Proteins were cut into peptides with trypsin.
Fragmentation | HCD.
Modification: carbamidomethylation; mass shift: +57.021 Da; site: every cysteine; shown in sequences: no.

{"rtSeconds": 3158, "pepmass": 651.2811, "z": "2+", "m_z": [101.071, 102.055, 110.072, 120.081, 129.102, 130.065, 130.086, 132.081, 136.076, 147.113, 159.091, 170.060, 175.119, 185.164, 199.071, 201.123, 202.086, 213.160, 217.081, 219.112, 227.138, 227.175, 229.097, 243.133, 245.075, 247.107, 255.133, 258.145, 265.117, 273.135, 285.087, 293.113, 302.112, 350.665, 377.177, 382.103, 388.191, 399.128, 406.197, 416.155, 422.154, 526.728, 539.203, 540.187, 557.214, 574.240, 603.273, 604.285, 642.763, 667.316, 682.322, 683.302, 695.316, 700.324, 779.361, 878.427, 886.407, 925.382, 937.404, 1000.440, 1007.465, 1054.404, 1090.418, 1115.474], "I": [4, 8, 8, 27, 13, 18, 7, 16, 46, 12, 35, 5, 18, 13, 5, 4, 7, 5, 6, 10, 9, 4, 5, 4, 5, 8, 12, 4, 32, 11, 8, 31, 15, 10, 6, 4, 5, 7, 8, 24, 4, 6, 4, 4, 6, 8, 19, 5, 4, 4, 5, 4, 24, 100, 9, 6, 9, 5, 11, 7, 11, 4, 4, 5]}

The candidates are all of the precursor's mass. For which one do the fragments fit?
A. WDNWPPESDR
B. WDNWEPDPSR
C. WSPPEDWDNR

A, i.e. WDNWPPESDR.

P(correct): 99%
Fragment assignments: immonium E = 102.055 | immonium W = 159.091 | y1+ = 175.119 | b2+ = 302.112 | y6++ = 350.665 | y3+ = 377.177 | b3-NH3+ = 399.128 | b3+ = 416.155 | y5+ = 603.273 | precursor-NH3++ = 642.763 | y6-NH3+ = 683.302 | y6+ = 700.324 | y7+ = 886.407 | b7+ = 925.382 | y8+ = 1000.440 | y9+ = 1115.474
Probably co-isolated: YEEVDMDSLAK/2 at m/z 650.29, with y1+ = 147.113 | b2+ = 293.113 | b3+ = 422.154 | y7+ = 779.361 | y8+ = 878.427 | y9+ = 1007.465